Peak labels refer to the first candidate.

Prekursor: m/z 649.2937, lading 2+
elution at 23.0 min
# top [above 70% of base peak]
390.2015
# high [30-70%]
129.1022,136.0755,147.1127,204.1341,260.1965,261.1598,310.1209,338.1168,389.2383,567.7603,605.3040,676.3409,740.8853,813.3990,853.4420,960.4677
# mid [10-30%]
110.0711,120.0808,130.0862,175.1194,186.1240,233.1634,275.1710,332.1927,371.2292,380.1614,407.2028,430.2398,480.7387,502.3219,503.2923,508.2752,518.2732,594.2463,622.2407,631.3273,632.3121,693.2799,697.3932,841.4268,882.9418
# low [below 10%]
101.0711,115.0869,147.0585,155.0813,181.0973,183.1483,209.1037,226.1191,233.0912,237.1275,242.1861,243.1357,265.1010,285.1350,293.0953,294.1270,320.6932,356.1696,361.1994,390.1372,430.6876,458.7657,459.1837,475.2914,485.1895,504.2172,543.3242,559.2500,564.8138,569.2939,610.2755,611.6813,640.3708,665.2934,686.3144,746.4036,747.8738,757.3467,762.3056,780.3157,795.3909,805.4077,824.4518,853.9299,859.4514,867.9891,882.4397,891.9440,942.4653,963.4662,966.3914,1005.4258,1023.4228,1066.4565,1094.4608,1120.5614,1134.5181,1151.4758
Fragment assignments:
  110.07 immonium H
  120.08 immonium F
  129.10 y_1-H2O
  130.09 y_1-NH3
  136.08 immonium Y
  147.11 y_1
  186.12 y_2-H2O
  204.13 y_2
  209.10 internal HA
  275.17 y_3
  285.14 internal FH
  310.12 a_2
  332.19 y_4
  338.12 b_2
  356.17 internal FHA
  407.20 y_8²⁺
  459.18 internal C[Propionamide]FH
  480.74 y_9²⁺
  485.19 b_3
  518.27 y_5
  559.25 y_10-NH3²⁺
  567.76 y_10²⁺
  594.25 a_4
  605.30 y_6
  622.24 b_4
  676.34 y_7
  693.28 b_5
  762.31 b_6-H2O
  780.32 b_6
  795.39 y_8-H2O
  813.40 y_8
  942.47 y_9-H2O
  960.47 y_9
  966.39 b_7
  1023.42 b_8
  1066.46 a_9
  1094.46 b_9
  1134.52 y_10
  1151.48 b_10
Call: YC[Propionamide]FHASWGAGK
Confidence: 90%
Not ruled out: none close
PTMs: propionamide on C2
Calculated mass: 1296.5710 Da
Explained intensity: 53%
Neutral mass: 1296.573 Da
Residues whose order the peaks leave open: none

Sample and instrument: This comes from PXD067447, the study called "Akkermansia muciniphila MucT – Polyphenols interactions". Organism: Akkermansia muciniphila ATCC BAA-835. Sample details: strain: MucT (ATCC BAA-835); material: cells; medium: basal medium; treatment: vehicle control; time: 12 h. Proteolysis: trypsin. Mass spectrometer Orbitrap Exploris 480, fragmentation HCD.